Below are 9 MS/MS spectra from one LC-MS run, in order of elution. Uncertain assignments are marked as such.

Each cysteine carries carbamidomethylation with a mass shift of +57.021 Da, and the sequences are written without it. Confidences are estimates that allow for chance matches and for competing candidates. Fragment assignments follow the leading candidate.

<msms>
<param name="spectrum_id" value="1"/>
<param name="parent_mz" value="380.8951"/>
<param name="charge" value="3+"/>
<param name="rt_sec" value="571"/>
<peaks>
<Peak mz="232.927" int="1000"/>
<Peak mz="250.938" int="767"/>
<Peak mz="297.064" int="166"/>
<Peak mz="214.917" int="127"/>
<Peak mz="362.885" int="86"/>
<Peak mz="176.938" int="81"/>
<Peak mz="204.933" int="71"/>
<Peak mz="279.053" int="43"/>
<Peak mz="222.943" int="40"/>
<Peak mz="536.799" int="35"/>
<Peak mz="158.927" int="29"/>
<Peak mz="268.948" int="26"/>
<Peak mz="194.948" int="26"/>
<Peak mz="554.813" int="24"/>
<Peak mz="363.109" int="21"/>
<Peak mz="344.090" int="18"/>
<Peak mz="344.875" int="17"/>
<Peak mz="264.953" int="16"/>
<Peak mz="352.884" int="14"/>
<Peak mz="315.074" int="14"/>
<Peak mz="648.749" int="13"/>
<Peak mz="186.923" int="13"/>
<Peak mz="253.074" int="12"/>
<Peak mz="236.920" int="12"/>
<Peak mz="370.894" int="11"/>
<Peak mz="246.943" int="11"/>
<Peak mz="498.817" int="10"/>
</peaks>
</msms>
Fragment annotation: none
Best hit: no peptide assigned

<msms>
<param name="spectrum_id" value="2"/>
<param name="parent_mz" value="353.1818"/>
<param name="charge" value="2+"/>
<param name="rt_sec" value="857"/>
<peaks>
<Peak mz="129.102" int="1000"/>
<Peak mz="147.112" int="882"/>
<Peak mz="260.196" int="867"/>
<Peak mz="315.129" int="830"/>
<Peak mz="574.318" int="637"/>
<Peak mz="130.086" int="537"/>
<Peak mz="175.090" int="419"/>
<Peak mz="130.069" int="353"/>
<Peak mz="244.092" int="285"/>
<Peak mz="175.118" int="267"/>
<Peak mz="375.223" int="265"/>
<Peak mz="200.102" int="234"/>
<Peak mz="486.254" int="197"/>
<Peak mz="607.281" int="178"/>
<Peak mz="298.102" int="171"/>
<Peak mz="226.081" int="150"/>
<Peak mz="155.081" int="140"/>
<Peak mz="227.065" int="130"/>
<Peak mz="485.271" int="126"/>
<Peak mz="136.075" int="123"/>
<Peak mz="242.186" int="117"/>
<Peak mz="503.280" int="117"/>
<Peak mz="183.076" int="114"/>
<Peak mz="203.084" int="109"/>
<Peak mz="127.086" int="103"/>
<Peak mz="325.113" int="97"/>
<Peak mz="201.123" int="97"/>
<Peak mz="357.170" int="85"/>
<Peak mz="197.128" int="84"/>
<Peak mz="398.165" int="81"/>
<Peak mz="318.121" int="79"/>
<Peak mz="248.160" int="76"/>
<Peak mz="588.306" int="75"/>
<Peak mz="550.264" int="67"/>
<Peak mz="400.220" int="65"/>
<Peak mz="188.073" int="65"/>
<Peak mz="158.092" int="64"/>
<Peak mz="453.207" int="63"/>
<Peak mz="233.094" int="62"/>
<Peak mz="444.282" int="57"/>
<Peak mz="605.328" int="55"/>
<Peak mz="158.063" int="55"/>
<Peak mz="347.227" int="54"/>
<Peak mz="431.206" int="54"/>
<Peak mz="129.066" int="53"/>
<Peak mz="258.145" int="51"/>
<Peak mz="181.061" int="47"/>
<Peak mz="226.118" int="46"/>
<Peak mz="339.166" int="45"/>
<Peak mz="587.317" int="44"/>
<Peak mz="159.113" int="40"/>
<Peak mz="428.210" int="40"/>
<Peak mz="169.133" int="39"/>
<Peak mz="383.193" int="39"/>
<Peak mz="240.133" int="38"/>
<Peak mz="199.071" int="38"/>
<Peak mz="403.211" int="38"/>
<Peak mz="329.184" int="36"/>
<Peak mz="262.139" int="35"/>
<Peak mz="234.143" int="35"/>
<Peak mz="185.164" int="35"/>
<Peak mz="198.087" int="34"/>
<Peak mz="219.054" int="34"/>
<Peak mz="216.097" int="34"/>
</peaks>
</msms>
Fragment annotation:
ion	m/z
y1	147.11
y2	234.14
y5	503.28
y6	574.32
b2	203.08
y1-H2O	129.10
y1-NH3	130.09
y5-H2O	485.27
y5-NH3	486.25
a2	175.09
int. AAP	240.13
Best hit: MAAPTSK
Estimated confidence: outside chance, 30%

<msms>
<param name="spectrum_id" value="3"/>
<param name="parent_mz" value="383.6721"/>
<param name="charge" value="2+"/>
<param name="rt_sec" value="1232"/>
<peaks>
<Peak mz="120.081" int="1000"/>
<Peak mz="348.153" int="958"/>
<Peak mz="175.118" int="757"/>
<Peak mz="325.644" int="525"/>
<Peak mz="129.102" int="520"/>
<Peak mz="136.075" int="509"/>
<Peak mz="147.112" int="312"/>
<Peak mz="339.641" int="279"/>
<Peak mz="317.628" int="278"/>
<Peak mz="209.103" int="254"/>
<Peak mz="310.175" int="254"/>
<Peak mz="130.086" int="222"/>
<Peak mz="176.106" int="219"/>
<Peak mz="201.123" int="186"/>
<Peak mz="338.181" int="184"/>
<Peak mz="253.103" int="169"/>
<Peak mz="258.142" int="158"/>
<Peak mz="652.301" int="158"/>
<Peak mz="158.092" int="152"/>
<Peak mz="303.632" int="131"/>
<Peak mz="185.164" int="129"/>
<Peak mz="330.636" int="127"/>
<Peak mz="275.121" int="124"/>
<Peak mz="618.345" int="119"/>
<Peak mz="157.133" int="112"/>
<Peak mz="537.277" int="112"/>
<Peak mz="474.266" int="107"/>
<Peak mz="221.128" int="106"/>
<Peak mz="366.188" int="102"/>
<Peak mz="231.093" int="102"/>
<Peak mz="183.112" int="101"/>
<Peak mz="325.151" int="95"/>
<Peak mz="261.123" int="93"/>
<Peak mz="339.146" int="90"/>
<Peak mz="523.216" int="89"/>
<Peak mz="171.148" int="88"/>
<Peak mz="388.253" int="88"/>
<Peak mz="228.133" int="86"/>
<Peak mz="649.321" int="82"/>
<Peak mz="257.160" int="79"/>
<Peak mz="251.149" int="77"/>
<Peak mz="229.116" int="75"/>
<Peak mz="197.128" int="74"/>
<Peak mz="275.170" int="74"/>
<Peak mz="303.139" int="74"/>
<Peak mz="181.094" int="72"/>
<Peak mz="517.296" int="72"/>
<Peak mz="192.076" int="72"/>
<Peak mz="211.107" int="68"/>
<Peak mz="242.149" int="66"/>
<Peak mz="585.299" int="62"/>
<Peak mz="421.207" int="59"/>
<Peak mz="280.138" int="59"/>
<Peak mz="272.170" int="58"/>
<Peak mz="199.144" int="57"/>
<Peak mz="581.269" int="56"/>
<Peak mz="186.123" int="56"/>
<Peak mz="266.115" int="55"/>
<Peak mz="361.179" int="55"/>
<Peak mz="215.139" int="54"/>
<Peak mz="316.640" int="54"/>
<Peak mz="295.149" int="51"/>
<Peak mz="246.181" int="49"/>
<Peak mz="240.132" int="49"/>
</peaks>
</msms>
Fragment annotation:
ion	m/z
y1	147.11
y5	581.27
y1-H2O	129.10
y1-NH3	130.09
a2	158.09
Best hit: GQMTSDK
Estimated confidence: outside chance, 25%

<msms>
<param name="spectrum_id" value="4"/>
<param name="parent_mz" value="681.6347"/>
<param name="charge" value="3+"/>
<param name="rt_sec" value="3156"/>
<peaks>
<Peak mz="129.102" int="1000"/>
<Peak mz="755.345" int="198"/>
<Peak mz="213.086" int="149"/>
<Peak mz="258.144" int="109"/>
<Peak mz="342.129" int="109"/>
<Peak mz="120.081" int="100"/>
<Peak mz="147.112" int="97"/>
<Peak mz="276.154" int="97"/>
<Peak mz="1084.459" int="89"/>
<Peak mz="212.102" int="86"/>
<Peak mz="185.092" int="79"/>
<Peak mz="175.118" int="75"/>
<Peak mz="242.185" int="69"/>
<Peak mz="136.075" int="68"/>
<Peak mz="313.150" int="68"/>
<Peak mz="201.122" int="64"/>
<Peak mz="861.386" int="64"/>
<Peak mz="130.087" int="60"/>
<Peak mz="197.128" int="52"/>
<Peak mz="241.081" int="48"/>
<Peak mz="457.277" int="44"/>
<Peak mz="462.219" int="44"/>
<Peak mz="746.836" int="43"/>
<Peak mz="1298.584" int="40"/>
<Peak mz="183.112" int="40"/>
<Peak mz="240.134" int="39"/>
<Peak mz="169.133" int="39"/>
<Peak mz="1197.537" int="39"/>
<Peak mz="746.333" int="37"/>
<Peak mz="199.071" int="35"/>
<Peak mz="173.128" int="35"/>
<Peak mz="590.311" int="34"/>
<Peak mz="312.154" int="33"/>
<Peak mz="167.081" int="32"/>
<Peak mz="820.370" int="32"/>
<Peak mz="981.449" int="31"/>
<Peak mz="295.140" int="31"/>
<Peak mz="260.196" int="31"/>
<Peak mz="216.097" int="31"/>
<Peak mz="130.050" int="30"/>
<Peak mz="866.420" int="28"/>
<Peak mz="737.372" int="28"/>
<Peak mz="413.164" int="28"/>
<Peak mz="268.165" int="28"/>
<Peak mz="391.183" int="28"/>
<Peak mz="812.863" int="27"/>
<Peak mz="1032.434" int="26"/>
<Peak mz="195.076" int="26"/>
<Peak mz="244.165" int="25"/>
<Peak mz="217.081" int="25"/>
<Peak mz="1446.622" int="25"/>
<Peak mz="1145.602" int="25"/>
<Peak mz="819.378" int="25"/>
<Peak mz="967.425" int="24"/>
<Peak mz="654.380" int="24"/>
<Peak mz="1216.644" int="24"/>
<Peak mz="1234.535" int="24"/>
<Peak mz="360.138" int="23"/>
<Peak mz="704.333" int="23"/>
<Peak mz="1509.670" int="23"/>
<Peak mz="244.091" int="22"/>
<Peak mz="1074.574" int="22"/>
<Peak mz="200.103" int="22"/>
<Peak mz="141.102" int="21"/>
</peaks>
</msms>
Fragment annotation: none
Best hit: not identified

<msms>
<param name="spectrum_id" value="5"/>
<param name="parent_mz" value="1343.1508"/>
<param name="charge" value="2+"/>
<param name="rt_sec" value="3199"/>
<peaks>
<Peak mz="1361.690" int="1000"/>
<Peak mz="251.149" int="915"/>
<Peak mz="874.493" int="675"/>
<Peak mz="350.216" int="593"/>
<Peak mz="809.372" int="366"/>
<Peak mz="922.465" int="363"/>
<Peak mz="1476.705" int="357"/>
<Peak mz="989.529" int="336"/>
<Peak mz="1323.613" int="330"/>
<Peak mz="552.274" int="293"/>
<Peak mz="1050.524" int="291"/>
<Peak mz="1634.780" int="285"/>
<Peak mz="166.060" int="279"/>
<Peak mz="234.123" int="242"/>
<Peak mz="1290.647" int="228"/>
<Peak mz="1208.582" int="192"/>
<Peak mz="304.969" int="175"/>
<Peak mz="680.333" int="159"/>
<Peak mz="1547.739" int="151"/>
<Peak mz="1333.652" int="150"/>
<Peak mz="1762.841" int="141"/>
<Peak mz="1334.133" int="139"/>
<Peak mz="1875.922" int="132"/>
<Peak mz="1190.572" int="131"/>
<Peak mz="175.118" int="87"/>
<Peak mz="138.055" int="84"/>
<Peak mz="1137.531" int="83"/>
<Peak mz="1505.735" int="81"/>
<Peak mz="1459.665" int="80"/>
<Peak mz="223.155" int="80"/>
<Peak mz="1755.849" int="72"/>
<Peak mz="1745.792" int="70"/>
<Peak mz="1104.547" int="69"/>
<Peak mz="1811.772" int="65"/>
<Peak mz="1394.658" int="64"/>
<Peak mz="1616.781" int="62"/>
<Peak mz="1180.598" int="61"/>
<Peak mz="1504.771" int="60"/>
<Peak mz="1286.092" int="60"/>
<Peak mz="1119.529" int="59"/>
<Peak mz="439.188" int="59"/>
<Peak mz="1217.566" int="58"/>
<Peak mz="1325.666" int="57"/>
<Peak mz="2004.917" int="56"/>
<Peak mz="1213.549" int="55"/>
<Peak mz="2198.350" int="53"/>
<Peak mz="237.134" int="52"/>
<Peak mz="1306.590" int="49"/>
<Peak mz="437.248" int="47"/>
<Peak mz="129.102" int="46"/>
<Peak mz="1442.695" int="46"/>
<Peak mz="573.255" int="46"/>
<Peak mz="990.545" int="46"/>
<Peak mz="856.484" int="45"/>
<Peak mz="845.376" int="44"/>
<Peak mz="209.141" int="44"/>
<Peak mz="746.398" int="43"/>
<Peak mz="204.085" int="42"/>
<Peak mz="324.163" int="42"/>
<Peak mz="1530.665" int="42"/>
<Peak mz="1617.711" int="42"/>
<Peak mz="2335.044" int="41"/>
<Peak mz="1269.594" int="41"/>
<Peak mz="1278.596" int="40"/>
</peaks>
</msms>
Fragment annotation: none
Best hit: no peptide assigned

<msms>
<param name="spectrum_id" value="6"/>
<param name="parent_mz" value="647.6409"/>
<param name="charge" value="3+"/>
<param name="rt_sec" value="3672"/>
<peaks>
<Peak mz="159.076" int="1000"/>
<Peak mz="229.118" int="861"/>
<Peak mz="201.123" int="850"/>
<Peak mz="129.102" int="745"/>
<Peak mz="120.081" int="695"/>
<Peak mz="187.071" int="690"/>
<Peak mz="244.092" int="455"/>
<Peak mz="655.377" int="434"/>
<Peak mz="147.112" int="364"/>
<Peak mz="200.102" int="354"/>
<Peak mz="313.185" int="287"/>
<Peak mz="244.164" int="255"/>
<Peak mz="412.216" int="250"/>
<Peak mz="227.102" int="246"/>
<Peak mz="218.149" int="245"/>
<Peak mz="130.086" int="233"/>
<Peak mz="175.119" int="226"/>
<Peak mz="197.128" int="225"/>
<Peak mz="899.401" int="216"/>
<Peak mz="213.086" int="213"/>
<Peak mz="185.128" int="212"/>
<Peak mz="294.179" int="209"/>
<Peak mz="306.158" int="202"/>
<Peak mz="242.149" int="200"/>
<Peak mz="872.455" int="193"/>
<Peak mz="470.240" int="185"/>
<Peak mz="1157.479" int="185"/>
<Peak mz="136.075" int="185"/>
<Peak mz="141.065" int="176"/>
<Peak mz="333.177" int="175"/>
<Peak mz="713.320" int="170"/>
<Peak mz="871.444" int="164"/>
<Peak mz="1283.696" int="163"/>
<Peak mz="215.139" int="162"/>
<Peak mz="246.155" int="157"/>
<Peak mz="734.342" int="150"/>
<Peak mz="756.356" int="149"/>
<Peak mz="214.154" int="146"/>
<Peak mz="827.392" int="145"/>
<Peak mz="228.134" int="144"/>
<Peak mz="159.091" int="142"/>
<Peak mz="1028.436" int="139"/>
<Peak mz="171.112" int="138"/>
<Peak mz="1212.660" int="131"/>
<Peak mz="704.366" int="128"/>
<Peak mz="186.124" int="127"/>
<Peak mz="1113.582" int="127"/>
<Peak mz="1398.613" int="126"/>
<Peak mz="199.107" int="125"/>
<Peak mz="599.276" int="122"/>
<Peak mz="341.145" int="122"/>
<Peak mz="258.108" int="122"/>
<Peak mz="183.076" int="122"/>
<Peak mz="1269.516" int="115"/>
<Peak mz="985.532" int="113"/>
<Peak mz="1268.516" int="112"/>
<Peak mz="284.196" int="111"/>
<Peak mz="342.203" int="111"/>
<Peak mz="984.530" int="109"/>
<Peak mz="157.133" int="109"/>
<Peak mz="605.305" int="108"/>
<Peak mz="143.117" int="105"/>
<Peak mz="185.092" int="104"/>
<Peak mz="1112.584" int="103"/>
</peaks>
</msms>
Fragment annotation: none
Best hit: unknown

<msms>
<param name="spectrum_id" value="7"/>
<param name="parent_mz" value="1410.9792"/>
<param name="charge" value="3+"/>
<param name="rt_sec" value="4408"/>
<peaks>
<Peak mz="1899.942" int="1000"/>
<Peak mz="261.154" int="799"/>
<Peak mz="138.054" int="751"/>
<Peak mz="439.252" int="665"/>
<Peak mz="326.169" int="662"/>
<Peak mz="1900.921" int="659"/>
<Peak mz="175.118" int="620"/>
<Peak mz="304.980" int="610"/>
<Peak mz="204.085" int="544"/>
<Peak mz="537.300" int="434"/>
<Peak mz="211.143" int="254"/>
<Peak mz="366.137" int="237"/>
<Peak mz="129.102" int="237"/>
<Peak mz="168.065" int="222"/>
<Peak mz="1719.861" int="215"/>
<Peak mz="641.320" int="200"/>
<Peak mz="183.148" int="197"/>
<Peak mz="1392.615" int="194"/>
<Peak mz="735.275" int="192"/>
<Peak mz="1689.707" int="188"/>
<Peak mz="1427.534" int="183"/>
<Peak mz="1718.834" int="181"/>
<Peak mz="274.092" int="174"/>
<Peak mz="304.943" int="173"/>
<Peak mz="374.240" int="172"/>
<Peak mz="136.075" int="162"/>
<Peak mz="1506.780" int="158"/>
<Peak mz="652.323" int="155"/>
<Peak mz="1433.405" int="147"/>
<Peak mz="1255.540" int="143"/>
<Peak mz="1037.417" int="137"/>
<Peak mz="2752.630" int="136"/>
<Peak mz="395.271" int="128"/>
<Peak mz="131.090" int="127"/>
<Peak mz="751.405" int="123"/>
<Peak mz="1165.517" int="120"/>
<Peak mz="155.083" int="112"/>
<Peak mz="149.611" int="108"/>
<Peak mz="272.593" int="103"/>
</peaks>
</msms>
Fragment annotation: none
Best hit: no peptide assigned

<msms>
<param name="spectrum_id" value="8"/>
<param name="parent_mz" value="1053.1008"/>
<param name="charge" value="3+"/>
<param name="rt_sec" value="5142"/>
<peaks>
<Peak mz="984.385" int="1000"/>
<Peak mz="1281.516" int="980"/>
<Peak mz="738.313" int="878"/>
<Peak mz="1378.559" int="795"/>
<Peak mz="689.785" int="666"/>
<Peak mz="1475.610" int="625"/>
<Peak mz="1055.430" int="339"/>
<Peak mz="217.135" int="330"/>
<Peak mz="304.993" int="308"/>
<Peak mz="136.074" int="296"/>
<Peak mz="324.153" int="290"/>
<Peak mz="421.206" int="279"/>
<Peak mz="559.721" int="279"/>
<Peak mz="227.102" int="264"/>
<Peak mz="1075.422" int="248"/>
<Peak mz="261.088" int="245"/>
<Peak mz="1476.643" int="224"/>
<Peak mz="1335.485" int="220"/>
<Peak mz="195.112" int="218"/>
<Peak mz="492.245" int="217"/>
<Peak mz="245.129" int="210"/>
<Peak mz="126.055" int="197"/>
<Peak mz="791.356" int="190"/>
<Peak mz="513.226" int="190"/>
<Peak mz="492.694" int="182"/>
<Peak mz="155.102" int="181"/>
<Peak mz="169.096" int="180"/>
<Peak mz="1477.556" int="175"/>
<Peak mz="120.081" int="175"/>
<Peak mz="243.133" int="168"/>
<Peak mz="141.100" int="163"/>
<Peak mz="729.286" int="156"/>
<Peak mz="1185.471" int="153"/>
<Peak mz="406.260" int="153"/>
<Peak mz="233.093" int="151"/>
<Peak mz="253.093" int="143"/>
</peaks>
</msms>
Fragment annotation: none
Best hit: no peptide assigned

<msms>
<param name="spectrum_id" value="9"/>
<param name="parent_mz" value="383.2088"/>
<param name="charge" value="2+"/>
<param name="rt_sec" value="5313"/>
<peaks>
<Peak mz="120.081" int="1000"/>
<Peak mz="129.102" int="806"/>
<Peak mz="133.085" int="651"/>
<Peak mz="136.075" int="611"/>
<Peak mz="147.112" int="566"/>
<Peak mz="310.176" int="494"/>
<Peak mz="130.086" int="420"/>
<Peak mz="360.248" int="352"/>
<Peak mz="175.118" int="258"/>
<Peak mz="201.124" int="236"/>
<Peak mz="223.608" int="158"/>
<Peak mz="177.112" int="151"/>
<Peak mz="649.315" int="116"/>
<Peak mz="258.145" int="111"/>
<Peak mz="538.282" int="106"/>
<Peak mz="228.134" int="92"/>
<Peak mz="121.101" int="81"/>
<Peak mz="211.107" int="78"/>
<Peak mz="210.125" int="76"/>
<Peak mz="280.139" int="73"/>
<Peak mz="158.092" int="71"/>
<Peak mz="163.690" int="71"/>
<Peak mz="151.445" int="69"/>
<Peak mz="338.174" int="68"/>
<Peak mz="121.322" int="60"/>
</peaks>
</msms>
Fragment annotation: none
Best hit: no peptide assigned

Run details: Organism(s): Mus musculus. Conditions of this sample: material: male germ cells; fraction: fraction 1. Enzymatic digestion was performed using trypsin. Instrument and fragmentation method: Q Exactive HF, HCD.